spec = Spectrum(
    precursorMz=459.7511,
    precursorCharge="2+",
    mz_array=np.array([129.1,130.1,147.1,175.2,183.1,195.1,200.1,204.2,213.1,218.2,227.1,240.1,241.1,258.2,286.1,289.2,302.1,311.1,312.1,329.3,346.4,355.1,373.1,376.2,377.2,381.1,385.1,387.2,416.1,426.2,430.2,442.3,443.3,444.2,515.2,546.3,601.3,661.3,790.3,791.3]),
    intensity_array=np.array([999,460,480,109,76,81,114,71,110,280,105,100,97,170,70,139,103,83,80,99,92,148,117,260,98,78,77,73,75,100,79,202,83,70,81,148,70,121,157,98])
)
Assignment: KEDAAK[+42.0106]SK, almost certain
Formula: C38H67N11O15; Matched intensity: 47%; Bonds covered: 6 of 7; Stretches of unproven order: K6-S7
Explained peaks:
129.1 y1-H2O
147.1 y1
258.2 b2
790.3 y7
546.3 y5
355.1 b3-H2O
661.3 y6
373.1 b3
240.1 b2-H2O
426.2 b4-H2O
791.3 y7 13C
515.2 b5
416.1 a4
444.2 b4

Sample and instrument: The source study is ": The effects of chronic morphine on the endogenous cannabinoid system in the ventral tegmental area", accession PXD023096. The sample derives from Rattus norvegicus. Instrument for these spectra: Orbitrap Fusion Lumos. Fragment tolerance: 0.5 m/z.